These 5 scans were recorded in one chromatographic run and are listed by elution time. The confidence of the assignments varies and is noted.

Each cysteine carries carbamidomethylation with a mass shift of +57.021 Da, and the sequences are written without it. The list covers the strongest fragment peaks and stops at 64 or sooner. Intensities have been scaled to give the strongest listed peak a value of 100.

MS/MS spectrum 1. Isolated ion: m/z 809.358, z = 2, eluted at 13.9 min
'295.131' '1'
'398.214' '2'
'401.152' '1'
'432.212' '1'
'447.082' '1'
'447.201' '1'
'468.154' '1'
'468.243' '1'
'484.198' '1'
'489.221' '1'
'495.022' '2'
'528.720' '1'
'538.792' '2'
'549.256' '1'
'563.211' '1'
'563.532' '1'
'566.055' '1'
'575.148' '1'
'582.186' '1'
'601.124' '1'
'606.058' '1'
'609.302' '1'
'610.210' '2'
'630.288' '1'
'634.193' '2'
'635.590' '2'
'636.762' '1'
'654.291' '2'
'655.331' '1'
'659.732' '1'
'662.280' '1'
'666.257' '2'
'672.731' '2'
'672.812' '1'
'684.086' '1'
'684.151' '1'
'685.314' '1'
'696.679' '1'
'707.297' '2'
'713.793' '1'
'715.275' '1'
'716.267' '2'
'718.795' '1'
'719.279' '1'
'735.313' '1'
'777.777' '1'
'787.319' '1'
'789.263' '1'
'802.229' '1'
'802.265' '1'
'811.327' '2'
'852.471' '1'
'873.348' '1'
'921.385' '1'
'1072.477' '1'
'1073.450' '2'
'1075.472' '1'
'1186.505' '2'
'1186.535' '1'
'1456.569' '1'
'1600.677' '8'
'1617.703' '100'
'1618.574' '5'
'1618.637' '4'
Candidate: SKTDNSICEDASYK (0.60)
Identified fragments: precursor at 1617.703, y10 at 1186.505, b4 at 432.212, y4 at 468.243, y9 at 1072.477

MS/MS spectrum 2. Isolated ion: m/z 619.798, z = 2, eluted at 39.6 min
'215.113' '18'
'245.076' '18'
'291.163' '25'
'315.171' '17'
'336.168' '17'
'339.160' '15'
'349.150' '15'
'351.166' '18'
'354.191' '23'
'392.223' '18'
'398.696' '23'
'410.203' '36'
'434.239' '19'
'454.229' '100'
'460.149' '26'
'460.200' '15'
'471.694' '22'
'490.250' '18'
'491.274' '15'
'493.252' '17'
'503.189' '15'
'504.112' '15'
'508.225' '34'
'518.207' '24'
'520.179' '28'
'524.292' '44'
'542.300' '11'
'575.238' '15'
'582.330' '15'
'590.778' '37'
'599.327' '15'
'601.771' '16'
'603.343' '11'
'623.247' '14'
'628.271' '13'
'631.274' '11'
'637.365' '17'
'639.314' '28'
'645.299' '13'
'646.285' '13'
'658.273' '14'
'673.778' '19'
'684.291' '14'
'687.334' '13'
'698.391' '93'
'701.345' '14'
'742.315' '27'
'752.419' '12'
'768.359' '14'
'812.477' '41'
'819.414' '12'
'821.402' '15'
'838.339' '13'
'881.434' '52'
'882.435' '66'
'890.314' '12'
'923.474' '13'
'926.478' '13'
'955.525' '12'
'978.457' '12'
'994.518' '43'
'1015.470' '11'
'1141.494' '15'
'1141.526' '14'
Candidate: DEIELNAYGSK (0.98)
Monoisotopic mass: 1237.5826 Da
Identified fragments: y4 at 454.229, y8 at 881.434, y9 at 994.518, y6 at 639.314, y3 at 291.163, b2 at 245.076

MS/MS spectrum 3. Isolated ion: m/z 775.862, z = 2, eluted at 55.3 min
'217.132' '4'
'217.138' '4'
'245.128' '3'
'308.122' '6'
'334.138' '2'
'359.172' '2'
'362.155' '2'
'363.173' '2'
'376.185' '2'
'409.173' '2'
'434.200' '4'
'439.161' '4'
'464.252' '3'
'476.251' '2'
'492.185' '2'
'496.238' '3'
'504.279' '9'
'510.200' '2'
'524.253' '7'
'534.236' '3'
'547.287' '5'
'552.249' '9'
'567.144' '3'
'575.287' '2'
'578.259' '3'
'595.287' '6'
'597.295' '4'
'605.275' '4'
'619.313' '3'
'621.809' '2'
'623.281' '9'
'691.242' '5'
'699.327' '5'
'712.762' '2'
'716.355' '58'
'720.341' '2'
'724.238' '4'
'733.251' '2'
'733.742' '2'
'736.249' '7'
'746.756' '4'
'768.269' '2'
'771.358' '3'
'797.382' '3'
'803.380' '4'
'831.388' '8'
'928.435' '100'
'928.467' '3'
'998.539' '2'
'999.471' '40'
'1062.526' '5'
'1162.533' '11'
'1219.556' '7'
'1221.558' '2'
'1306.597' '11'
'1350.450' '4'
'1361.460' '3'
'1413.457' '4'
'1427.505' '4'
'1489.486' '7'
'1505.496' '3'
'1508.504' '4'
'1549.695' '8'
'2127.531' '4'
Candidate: M(ox)LSGFAPDPDSLER (0.90)
Monoisotopic mass: 1549.7083 Da
Identified fragments: y8 at 928.435, y6 at 716.355, y9 at 999.471, b6 at 623.281, y4 at 504.279, b5 at 552.249, y7 at 831.388, a5 at 524.253, a6 at 595.287, y6-NH3 at 699.327, b6-H2O at 605.275, y5 at 619.313, b5-H2O at 534.236, b7 at 720.341

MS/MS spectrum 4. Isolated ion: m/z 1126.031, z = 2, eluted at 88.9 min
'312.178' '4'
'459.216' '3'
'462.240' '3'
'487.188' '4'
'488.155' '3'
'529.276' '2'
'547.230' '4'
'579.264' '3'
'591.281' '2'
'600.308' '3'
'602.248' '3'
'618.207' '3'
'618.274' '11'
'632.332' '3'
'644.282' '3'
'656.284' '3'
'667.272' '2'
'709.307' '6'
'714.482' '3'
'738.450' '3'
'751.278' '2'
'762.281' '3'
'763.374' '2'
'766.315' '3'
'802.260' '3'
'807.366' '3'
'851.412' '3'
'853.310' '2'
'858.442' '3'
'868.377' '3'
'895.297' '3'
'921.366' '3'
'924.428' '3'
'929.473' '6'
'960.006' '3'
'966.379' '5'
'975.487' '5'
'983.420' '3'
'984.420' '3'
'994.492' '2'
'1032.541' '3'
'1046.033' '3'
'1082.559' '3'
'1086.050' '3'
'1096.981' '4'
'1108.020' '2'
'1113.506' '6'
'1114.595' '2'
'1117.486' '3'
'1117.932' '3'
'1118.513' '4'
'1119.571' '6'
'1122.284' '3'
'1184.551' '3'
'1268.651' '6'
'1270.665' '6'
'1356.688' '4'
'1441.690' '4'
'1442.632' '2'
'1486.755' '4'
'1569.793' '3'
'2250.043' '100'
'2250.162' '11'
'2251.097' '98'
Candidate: SSESNIFMSPISISSAFAM(ox)TK (0.60)
Identified fragments: b6 at 618.274, y12 at 1268.651, b9-NH3 at 966.379, b5-H2O at 487.188, y14 at 1486.755, b5-NH3 at 488.155, y15-CH4SO at 1569.793, b9 at 983.420

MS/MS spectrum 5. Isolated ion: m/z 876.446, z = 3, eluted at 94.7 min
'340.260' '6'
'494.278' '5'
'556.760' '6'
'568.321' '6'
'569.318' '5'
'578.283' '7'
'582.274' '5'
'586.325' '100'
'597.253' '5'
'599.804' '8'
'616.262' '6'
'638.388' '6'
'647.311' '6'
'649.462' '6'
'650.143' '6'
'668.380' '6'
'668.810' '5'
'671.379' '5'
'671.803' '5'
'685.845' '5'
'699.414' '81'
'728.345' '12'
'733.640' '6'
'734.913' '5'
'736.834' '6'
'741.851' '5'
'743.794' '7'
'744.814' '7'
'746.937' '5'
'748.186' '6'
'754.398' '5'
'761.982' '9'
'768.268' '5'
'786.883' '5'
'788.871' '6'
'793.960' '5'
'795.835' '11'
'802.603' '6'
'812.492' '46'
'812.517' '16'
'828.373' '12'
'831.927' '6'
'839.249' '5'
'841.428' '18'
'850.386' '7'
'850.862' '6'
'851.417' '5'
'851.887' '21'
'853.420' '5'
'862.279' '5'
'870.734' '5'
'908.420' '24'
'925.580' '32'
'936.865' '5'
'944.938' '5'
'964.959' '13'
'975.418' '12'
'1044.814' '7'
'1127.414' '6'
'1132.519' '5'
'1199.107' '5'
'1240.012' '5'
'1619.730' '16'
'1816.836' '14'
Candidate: TEFLSSYM(ox)PSTVDDIILIPGSLGR (0.90)
Monoisotopic mass: 2626.3200 Da
Identified fragments: y6 at 586.325, y7 at 699.414, y8 at 812.492, y9 at 925.580, b7 at 828.373, b8 at 975.418, b5 at 578.283, b6-H2O at 647.311, internal IIL at 340.260, y6-H2O at 568.321, y14(2+) at 734.913, y22(2+) at 1199.107

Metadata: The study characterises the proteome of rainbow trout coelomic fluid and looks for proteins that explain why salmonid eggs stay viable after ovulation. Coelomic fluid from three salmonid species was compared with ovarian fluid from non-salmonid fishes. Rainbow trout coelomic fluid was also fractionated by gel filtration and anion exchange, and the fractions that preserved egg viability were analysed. The proteins underwent trypsin digestion. Acquired on timsTOF Pro.